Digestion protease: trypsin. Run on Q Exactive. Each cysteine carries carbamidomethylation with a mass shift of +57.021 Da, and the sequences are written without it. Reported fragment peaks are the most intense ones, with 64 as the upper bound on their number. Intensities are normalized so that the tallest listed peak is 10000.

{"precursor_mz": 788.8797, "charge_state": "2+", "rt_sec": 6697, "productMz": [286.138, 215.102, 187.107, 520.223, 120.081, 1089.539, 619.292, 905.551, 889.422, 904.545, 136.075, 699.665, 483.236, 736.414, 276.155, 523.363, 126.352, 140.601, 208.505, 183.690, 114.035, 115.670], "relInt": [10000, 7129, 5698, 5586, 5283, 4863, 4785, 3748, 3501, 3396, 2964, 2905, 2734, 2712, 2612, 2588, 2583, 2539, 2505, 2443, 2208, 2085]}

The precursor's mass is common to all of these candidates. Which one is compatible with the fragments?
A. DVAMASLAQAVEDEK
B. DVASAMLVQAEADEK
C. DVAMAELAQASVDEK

Result: A, DVAMASLAQAVEDEK. Per candidate, the matched b and y ions number 7 for A, 4 for B and 4 for C.

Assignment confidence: high, 99%
Assignments:
187.107	a2
215.102	b2
276.155	y2
286.138	b3
520.223	y4
619.292	y5
889.422	y8
1089.539	y10